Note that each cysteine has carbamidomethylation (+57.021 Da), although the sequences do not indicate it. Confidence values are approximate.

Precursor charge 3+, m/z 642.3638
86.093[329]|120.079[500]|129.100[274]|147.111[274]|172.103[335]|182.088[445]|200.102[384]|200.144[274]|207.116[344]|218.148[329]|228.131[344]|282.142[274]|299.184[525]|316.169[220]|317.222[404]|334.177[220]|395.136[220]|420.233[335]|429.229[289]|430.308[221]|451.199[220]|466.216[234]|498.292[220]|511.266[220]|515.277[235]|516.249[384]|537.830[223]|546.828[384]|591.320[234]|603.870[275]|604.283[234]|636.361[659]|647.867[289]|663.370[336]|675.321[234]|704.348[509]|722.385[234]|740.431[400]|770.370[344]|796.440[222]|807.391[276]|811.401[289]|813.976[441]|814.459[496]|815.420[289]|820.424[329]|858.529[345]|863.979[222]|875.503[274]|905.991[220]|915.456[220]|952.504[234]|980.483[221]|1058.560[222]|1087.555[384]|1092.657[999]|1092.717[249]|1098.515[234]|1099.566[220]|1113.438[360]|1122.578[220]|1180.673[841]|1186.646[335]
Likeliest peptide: QAVFSVSNPHSEIVLVAK (good, 90%)
Modifications: none; Chemical formula: C87H141N23O26; Monoisotopic mass: 1924.0418 Da; Intensity explained: 30%; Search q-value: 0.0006; Source protein: Dedicator of cytokinesis protein 10 (DOCK10, Q96BY6); Protein's organism: Homo sapiens; Precursor neutral mass: 1924.070 Da; Stretches of unproven order: Q1-A2, V3-N8, S11-V14
Fragment assignments: 120.079 is immonium F | 147.111 is y1 | 200.102 is b2 | 218.148 is y2 | 282.142 is b3-NH3 | 317.222 is y3 | 334.177 is internal VFS | 430.308 is y4 | 498.292 is y9(2+) | 516.249 is b5-NH3 | 537.830 is y10-H2O(2+) | 546.828 is y10(2+) | 636.361 is prec-H2O(3+) | 815.420 is b8-H2O | 858.529 is y8 | 1092.657 is y10

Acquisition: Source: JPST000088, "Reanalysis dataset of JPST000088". The sample originates from Homo sapiens. Raw data were re-searched with three search engines and a combined score under target-decoy FDR control. Runs are repeated analyses of the same fibroblast line, with no experimental groups. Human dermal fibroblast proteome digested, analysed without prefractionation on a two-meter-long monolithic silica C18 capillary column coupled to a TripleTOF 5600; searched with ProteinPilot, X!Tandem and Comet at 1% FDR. Digestion: trypsin. MS used: TripleTOF 5600.